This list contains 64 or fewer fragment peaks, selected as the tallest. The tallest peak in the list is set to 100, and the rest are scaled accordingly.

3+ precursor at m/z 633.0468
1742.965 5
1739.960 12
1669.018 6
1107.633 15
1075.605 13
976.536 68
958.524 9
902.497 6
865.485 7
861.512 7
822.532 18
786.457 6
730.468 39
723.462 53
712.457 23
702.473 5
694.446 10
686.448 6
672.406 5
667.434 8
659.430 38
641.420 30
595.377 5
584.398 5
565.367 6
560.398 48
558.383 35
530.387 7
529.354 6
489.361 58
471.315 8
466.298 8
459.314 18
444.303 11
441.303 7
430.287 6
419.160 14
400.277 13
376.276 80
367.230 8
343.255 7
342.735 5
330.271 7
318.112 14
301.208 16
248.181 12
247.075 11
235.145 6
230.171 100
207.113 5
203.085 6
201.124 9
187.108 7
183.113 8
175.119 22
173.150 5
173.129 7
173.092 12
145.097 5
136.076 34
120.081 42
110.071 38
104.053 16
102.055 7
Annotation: 376.28 (y1+ +K[TMT6plex]), 489.36 (y2+ +L), 560.40 (y3+ +A), 723.46 (y4+ +Y), 822.53 (y5+ +V), 459.31 (b2+ +K[TMT6plex]T), 558.38 (b3+ +V), 659.43 (b4+ +T), 730.47 (b5+ +A), 861.51 (b6+ +M), 976.54 (b7+ +D), 1075.61 (b8+ +V), 441.30 (b2-H2O+), 641.42 (b4-H2O+), 712.46 (b5-H2O+), 958.52 (b7-H2O+), 330.27 (a1+), 530.39 (a3+), 702.47 (a5+), 145.10 (int TA-CO), 173.09 (int TA), 173.13 (int TV-CO), 183.11 (int TV-H2O), 201.12 (int TV), 203.09 (int AM), 247.08 (int MD), 318.11 (int AMD), 419.16 (int TAMD), 104.05 (immonium M), 136.08 (immonium Y), 230.17 (tag ion)
Interpretation: K[TMT6plex]TVTAMDVVYALK[TMT6plex]
Assignment confidence: 0.98
Elemental formula: C81[13C]8H151N17[15N]2O23S
Error: +1.4 ppm
Explained intensity: 71%
Cleavages seen: 11 of 12
From protein: Histone H4 (H4C1, P62805)
Location: 80-92
Measured neutral mass: 1896.119 Da
Stretches of unproven order: K1-T2

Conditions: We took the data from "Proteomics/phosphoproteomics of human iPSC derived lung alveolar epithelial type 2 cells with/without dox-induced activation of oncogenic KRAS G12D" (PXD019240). The sample was sourced from Homo sapiens. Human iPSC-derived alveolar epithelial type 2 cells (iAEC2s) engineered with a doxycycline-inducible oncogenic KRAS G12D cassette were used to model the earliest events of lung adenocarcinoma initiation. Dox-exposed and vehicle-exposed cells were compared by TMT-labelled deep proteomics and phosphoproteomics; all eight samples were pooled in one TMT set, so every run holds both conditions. Sample conditions: strain: iPSC line with NKX2-1 GFP and SFTPC tdTomato reporters; material: iPSC-derived alveolar epithelial type 2 cells; genotype: doxycycline-inducible KRAS G12D in AAVS1; extract: whole proteome; tmt mix: doxycycline vs vehicle. The proteins had been digested by trypsin. The experiment used Q Exactive HF-X as its mass spectrometer. The peak lists were processed by MaxQuant, which moves fragments of known charge to their 1+ m/z.